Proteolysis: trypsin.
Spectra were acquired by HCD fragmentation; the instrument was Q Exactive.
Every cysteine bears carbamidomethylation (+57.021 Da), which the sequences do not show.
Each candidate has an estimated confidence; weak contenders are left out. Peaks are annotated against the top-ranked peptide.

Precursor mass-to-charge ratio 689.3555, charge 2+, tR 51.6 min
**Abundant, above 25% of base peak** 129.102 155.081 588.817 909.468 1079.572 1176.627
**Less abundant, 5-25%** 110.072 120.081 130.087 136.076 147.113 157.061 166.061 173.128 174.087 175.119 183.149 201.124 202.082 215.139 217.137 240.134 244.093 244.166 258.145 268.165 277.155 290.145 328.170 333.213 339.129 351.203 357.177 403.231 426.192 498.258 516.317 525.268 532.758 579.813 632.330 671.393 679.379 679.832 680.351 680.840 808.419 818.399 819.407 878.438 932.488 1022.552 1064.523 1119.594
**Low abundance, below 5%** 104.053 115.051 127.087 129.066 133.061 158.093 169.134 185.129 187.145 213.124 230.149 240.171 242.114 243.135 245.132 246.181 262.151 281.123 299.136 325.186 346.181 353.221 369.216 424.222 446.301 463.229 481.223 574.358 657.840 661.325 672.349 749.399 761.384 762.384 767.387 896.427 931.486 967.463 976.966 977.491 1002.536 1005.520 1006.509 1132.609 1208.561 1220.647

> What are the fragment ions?
175.119 y1 +R | 290.145 y2 +D | 403.231 y3 +L | 516.317 y4 +L | 679.379 y5 +Y | 808.419 y6 +E | 909.468 y7 +T | 1022.552 y8 +L | 1079.572 y9 +G | 1176.627 y10 +P | 588.817 y10^2+ | 632.330 y11^2+ +S | 202.082 b2 +NS | 299.136 b3 +P | 158.093 y1-17 | 1005.520 y8-17 | 579.813 y10-18^2+ | 281.123 b3-18 | 339.129 b4-17 | 174.087 a2 | 680.351 precursor-18^2+ | 680.840 precursor-17^2+ | 127.087 PG-28 internal | 155.081 PG internal | 187.145 LT-28 internal | 215.139 LT internal | 242.114 SPG internal | 268.165 PGL internal | 277.155 YL internal | 369.216 PGLT internal | 498.258 PGLTE internal | 136.076 imm Y

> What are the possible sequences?
NSPGLTEYLLDR
ID confidence: very strong
Next best: none in contention

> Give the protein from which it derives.
26S proteasome non-ATPase regulatory subunit 5 (PSYICH_LOCUS7374, A0A9P0GAH8), residues 444 to 455.